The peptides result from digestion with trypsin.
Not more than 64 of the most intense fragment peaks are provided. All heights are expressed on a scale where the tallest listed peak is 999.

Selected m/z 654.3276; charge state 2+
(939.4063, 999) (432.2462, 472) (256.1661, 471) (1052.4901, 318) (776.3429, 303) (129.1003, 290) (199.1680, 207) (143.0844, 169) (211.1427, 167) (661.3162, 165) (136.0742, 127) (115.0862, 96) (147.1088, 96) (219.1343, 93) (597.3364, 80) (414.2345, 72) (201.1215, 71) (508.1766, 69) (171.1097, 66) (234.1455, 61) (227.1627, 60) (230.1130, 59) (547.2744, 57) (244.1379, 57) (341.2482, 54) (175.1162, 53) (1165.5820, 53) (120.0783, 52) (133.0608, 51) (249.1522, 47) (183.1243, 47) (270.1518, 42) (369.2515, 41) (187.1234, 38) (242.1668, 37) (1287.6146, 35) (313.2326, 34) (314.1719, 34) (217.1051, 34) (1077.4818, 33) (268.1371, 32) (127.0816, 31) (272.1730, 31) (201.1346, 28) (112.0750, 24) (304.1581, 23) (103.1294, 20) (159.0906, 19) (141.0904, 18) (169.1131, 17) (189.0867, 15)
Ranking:
1) AALIYDNDPTSK 99%
Mods: none | Monoisotopic mass: 1306.6405 Da | Intensity explained: 58% | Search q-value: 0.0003 | Neutral mass: 1306.641 Da
Identified fragments: a2 = 115.0862; immonium Y = 136.0742; internal-TS = 189.0867; y2 = 234.1455; b3 = 256.1661; b4 = 369.2515; y4-H2O = 414.2345; y4 = 432.2462; y5 = 547.2744; y6 = 661.3162; y7 = 776.3429; y8 = 939.4063; y9 = 1052.4901; y10 = 1165.5820